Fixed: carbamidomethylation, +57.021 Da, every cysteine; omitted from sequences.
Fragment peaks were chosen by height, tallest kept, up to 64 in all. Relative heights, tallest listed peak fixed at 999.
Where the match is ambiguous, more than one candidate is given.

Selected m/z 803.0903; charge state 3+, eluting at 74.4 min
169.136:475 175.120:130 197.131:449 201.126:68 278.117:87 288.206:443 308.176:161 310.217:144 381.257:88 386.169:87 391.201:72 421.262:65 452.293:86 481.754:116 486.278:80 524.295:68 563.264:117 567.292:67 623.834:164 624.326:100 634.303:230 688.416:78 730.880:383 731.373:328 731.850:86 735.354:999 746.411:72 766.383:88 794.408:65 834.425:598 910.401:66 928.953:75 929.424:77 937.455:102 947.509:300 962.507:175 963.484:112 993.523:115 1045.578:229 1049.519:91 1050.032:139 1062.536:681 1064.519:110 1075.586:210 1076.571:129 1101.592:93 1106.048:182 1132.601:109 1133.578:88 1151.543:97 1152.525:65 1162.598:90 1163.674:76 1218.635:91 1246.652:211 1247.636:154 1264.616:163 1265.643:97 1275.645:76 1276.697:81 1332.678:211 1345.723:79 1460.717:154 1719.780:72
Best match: PVIAAVHGGCIGGGVDLVTACDIR (99%)
Molecular formula: C102H171N31O32S2; Mass error: +14.2 ppm; Intensity explained: 66%; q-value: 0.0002; From protein: Delta(3,5)-Delta(2,4)-dienoyl-CoA isomerase, mitochondrial (ECH1, Q13011); Protein positions: 162-185; Species: Homo sapiens; Neutral mass: 2406.249 Da
Fragment annotation:
y1 175.120
y2 288.206
y4 563.264
y5 634.303
y6 735.354
y7 834.425
y8 947.509
y9 1062.536
y11 1218.635
y12 1275.645
y13 1332.678
y18++ 928.953
y21++ 1049.519
b2 197.131
b3 310.217
b4 381.257
b5 452.293
b7 688.416
b10 962.507
b10++ 481.754
b11 1075.586
b12 1132.601
b14 1246.652
b14++ 623.834
b15 1345.723
b16++ 730.880
y15-H2O++ 794.408
a2 169.136
int. VT 201.126
int. AVH 308.176

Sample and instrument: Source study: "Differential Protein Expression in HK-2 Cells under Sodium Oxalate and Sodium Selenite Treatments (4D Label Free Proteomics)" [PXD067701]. The sample material stems from Homo sapiens. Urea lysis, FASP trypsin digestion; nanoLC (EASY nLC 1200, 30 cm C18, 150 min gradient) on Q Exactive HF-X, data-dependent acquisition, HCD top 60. Experimental condition: strain: HK-2; material: cells. The proteins had been digested by trypsin. Method used for fragmentation: HCD.